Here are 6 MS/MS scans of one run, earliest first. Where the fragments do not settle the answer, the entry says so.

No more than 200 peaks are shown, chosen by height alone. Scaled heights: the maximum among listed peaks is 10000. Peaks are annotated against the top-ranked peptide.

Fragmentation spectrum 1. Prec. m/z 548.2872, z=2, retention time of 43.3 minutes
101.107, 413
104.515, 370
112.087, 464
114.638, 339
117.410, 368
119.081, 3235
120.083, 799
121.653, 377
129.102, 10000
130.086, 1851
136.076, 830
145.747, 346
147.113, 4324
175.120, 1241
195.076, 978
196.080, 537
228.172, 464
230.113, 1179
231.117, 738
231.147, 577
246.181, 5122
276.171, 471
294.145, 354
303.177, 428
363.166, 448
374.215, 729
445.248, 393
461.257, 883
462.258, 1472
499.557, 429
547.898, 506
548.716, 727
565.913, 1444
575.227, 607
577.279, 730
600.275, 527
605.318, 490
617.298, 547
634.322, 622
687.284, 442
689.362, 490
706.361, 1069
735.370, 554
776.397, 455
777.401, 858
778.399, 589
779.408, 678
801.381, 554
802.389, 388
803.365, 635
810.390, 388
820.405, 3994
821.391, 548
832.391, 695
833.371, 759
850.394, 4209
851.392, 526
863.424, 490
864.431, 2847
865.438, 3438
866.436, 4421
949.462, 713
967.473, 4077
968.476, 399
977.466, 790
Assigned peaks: 147.11: y1 +K, 246.18: y2 +V, 462.26: y4 +TD, 605.32: y5 +E(+14.02), 706.36: y6 +T, 820.41: y7 +N, 967.47: y8 +F, 276.17: b2 +KF, 634.32: b5 +NTE(+14.02), 735.37: b6 +T, 850.39: b7 +D, 949.46: b8 +V, 129.10: y1-18, 130.09: y1-17, 228.17: y2-18, 617.30: b5-17, 832.39: b7-18, 833.37: b7-17, 101.11: a1, 363.17: internal-FNT, 851.39: b7 13C, 968.48: y8 13C
Ranking:
#1 KFNTE(+14.02)TDVK, probability 0.90

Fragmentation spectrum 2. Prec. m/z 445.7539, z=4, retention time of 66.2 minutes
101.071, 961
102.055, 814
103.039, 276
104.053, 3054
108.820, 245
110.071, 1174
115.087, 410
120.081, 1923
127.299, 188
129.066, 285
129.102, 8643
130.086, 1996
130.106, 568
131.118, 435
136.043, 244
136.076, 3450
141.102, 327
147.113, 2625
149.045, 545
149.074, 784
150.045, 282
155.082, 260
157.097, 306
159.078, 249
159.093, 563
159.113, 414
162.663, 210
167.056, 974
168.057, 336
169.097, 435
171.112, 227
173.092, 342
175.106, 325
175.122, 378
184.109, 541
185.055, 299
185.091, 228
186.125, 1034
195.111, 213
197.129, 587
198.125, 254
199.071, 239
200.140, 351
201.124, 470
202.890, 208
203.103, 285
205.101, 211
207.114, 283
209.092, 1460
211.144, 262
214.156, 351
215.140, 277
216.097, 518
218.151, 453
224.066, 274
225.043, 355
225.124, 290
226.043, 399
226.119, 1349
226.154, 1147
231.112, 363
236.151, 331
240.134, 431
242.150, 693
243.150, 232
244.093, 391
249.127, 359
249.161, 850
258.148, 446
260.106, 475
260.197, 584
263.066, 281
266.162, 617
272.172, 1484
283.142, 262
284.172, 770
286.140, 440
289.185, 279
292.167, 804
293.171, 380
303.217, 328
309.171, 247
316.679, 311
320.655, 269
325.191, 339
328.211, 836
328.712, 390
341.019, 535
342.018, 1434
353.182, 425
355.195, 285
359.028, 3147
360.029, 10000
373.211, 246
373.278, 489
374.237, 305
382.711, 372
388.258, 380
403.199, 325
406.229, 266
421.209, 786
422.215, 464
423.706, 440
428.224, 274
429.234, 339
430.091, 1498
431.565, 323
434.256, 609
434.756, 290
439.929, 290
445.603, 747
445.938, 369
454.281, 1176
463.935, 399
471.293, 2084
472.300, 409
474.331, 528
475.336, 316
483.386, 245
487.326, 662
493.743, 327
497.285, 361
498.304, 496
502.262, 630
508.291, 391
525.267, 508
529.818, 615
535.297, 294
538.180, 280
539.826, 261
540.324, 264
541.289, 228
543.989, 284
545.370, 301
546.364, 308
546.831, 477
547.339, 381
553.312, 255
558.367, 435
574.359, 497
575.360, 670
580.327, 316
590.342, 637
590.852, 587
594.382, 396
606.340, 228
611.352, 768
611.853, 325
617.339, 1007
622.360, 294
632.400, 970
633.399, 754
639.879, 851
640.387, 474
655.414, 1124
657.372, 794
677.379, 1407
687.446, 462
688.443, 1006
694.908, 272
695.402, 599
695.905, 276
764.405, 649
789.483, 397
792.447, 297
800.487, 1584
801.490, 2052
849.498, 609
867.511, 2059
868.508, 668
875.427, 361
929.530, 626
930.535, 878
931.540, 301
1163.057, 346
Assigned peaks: 147.11: y1 +K, 218.15: y2 +A, 289.19: y3 +A, 388.26: y4 +V, 487.33: y5 +V, 558.37: y6 +A, 655.41: y7 +P, 328.21: y7^2, 849.50: y9 +GH, 539.83: y11^2 +TK, 590.34: y12^2 +T, 639.88: y13^2 +V, 260.11: b2 +MQ, 431.57: b12^3, 129.10: y1-18, 130.09: y1-17, 200.14: y2-18, 201.12: y2-17, 694.91: y14-18^2, 695.40: y14-17^2, 101.07: immonium Q, 104.05: immonium M, 110.07: immonium H, 130.11: y1-18 13C, 328.71: y7^2 13C, 540.32: y11^2 13C, 695.91: y14-17^2 13C
Ranking:
#1 MQLQVTTKGHPAVVAAK picked at isotope +1, probability 0.99

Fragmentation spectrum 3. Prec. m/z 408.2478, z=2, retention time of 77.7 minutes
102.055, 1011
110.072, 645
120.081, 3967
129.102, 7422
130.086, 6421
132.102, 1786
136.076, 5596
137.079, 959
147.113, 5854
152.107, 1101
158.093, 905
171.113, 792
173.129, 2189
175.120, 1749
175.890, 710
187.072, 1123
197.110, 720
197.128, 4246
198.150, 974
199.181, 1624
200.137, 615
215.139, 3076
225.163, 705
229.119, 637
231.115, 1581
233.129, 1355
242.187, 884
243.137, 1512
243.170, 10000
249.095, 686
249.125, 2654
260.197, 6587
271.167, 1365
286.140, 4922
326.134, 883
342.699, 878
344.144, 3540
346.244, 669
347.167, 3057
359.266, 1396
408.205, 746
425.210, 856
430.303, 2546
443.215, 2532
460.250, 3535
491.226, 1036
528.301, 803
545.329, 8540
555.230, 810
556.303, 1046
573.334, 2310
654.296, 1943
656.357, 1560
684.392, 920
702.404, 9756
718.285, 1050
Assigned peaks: 147.11: y1 +K, 260.20: y2 +L, 229.12: b2 +(+27.99)-VT, 344.14: b3 +D, 443.22: b4 +V, 556.30: b5 +I, 129.10: y1-18, 130.09: y1-17, 242.19: y2-18, 243.17: y2-17, 326.13: b3-18, 528.30: a5
Ranking:
#1 (+27.99)-VTDVILK, probability 0.90

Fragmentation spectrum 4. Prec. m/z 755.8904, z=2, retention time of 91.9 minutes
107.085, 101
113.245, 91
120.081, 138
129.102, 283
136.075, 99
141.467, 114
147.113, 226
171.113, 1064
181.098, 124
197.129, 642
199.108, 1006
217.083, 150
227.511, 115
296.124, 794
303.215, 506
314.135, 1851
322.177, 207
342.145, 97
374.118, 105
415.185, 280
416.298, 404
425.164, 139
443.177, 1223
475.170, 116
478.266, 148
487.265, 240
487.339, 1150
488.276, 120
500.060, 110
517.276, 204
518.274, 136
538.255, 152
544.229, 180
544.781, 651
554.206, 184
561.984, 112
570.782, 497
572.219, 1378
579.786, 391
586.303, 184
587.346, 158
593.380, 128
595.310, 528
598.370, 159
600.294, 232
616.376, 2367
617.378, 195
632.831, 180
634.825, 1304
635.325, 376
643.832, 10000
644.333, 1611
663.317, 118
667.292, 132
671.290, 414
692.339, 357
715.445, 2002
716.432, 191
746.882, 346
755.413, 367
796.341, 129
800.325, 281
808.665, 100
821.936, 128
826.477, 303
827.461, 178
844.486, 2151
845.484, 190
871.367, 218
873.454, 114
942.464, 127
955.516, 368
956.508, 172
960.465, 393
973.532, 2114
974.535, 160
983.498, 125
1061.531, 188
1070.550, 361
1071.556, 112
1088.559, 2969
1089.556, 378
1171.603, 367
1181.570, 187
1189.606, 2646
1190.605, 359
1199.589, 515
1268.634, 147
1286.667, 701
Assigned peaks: 147.11: y1 +K, 303.22: y2 +R, 416.30: y3 +I, 487.34: y4 +A, 616.38: y5 +E, 715.45: y6 +V, 844.49: y7 +E, 973.53: y8 +E, 487.27: y8^2, 1088.56: y9 +D, 544.78: y9^2, 1189.61: y10 +T, 595.31: y10^2, 1286.67: y11 +P, 643.83: y11^2, 322.18: b3 +(-18.01)-EIP, 538.26: b5 +TD, 667.29: b6 +E, 796.34: b7 +E, 129.10: y1-18, 598.37: y5-18, 826.48: y7-18, 827.46: y7-17, 955.52: y8-18, 478.27: y8-18^2, 1070.55: y9-18, 1171.60: y10-18, 586.30: y10-18^2, 1268.63: y11-18, 634.83: y11-18^2, 197.13: a2, 746.88: precursor-18^2, 171.11: internal-PT-28, 181.10: internal-PT-18, 199.11: internal-PT, 217.08: internal-TD, 296.12: internal-PTD-18, 314.14: internal-PTD, 374.12: internal-DEE, 443.18: internal-PTDE, 475.17: internal-TDEE, 572.22: internal-PTDEE, 671.29: internal-PTDEEV, 617.38: y5 13C, 635.33: y11-18^2 13C, 644.33: y11^2 13C, 845.48: y7 13C, 974.54: y8 13C, 1071.56: y9-18 13C, 1089.56: y9 13C, 1190.61: y10 13C
Ranking:
#1 (-18.01)-EIPTDEEVEAIRK, probability 0.75

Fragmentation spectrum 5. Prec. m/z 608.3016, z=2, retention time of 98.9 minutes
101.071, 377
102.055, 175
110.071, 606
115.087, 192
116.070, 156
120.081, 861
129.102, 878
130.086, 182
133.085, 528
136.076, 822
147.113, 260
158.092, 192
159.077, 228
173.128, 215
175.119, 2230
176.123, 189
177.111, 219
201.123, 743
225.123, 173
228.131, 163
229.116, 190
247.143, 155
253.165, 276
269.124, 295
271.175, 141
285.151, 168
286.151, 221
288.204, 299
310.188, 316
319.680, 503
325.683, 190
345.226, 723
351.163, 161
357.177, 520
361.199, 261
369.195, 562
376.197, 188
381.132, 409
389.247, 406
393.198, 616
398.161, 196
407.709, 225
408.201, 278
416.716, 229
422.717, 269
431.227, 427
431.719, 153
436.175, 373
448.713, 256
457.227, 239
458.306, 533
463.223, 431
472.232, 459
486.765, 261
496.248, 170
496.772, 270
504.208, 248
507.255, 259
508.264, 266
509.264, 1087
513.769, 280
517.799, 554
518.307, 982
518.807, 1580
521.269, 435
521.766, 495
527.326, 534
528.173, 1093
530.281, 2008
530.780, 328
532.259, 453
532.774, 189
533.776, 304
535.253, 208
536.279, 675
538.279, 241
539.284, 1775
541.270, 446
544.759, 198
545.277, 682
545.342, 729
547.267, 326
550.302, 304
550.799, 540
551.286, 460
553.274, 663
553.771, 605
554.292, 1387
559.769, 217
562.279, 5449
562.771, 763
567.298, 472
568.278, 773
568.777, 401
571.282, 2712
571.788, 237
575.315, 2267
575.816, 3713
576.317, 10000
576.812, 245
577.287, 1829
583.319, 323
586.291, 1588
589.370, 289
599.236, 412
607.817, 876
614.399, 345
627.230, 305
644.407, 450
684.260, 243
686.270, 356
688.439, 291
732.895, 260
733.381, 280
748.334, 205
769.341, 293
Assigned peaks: no ion series assigned
Ranking: no confident match

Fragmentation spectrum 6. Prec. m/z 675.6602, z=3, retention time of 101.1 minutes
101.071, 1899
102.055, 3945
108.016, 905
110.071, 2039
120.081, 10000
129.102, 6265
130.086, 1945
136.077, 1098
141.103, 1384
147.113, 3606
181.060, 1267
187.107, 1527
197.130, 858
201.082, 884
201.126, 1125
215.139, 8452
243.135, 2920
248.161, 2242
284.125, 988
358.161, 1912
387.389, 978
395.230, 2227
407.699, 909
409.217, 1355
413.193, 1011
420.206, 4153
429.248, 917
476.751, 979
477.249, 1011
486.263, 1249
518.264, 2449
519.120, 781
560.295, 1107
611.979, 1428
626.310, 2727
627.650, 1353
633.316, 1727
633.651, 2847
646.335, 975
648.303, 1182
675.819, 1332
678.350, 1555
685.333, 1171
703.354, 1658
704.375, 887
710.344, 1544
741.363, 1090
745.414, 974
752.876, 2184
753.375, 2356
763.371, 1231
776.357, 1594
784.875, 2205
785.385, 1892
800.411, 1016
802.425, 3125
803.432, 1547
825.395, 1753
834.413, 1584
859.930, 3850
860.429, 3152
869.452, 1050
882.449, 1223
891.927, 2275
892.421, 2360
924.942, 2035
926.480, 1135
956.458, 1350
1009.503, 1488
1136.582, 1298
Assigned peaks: 147.11: y1 +K, 248.16: y2 +T, 395.23: y3 +F, 678.35: y6 +GPE, 926.48: y8 +TF, 741.36: y12^2, 784.88: y13^2 +S, 834.41: y14^2 +V, 891.93: y15^2 +D, 956.46: y16^2 +E, 243.14: b2 +LE, 358.16: b3 +D, 476.75: b8^2, 129.10: y1-18, 130.09: y1-17, 1009.50: y9-64, 752.88: y13-64^2, 776.36: y13-17^2, 825.40: y14-18^2, 859.93: y15-64^2, 215.14: a2, 284.13: internal-GPE, 102.06: immonium E, 110.07: immonium H, 120.08: immonium F, 477.25: b8^2 13C, 753.38: y13-64^2 13C, 860.43: y15-64^2 13C
Ranking:
#1 LEDVSITH(+57.02)M(+15.99)TFGPEFTK, probability 0.55
#2 LEDVSITHM(+15.99)TFGPE(+57.02)FTK, probability 0.15
Too few site-determining ions to place the modification firmly.

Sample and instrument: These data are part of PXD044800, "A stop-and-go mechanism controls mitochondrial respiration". Sample source (organism): Saccharomyces cerevisiae. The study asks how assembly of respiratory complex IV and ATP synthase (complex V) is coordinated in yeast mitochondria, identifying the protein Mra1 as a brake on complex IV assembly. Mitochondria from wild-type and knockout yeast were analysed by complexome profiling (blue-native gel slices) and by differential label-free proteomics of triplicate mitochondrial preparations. Recorded for this sample: material: mitochondria. Enzyme used for proteolysis: trypsin. Mass spectrometer used: Orbitrap Exploris 480.